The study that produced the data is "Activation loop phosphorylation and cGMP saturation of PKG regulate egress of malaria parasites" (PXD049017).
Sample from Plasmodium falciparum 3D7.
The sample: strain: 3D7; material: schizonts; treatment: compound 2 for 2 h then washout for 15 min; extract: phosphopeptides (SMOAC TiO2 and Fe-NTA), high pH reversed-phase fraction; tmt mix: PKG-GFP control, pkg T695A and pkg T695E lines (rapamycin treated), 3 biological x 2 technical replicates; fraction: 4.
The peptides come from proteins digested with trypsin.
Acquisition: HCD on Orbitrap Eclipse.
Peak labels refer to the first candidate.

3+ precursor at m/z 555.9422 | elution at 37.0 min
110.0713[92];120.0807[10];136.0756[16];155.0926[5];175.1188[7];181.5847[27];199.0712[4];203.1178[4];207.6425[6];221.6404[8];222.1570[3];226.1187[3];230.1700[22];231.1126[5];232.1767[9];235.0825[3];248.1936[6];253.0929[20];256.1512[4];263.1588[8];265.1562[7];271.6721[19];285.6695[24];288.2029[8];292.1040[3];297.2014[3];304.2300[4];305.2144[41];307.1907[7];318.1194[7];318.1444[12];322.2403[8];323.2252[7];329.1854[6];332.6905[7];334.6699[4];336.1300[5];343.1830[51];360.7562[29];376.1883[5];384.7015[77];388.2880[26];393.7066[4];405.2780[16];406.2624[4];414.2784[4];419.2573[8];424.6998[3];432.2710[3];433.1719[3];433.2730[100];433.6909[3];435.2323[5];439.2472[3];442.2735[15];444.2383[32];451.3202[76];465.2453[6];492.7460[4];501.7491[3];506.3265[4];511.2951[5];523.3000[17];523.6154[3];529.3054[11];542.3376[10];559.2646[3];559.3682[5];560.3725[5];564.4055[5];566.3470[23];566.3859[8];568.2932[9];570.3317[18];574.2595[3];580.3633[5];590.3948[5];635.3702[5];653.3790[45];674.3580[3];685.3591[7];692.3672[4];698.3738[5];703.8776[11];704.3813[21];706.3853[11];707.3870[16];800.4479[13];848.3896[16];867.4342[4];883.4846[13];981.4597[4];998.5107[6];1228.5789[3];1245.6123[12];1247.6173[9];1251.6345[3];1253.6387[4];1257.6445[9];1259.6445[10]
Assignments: b1 (433.2730) | imm. H (110.0713) | b4-H3PO4++ (384.7015) | y1 (451.3202) | b3++ (343.1830) | y3 (653.3790) | intact tag (305.2144) | b2++ (285.6695) | y2 (566.3470) | int HD (253.0929) | b2 (570.3317) | a1 (405.2780) | y5-H3PO4 (883.4846) | y4 (800.4479) | imm. F (120.0807) | a2 (542.3376) | y7-H3PO4++ (568.2932) | b3 (685.3591) | y6-H3PO4 (998.5107) | y3-H2O (635.3702) | b3-NH3++ (334.6699) | y5 (981.4597) | b4++ (433.6909) | b6-H3PO4++ (501.7491) | b7-H3PO4++ (559.2646)
Top hit: [+304.2071]-QHDT[+79.9663]FSDK[+304.2071], probability 99%
Theoretical neutral mass: 1664.8056 Da
Error: -0.5 ppm
Matched intensity: 52%
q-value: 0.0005